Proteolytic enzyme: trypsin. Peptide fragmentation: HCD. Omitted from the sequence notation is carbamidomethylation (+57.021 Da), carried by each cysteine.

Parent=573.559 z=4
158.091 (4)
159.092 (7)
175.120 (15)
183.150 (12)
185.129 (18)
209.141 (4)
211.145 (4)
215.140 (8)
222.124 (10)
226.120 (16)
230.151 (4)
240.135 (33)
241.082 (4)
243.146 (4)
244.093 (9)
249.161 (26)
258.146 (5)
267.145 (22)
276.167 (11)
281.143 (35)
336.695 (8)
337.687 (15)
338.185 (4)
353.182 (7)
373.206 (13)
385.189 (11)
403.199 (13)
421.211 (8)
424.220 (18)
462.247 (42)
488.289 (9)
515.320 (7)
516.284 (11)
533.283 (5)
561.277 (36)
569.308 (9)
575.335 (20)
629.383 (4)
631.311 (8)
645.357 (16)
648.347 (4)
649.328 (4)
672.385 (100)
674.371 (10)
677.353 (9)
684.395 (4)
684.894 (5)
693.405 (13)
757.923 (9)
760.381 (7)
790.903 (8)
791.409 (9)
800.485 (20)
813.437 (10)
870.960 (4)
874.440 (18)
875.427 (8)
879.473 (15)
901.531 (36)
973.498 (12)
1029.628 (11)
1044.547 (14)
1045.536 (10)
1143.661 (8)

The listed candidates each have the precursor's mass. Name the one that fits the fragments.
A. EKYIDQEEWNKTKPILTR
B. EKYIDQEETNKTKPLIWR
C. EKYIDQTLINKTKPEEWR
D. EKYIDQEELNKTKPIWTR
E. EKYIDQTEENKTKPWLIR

Answer: D
The matched b and y ions number 8 for A, 7 for B, 6 for C, 17 for D and 6 for E.

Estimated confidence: 0.99
Fragment ions: {"y5": 672.385, "y3": 462.247, "y7": 901.531, "b2-18": 240.135, "y6": 800.485, "y4": 575.335, "y1": 175.120, "y14^2": 879.473, "b3-18": 403.199, "y11^2": 693.405, "int. PI-28": 183.150, "y2": 276.167, "y8": 1029.628, "b4-18": 516.284, "y13-17^2": 813.437, "parent-17^4": 569.308, "int. DQ": 244.093, "y12^2": 757.923, "y9": 1143.661, "b3": 421.211, "y5^2": 336.695, "b5-18": 631.311, "y8^2": 515.320, "imm W": 159.092, "b2": 258.146, "y11-17^2": 684.894, "y11-18^2": 684.395, "a2": 230.151, "int. NK": 243.146, "int. PI": 211.145, "y14-17^2": 870.960, "y1-17": 158.091, "b5": 649.328}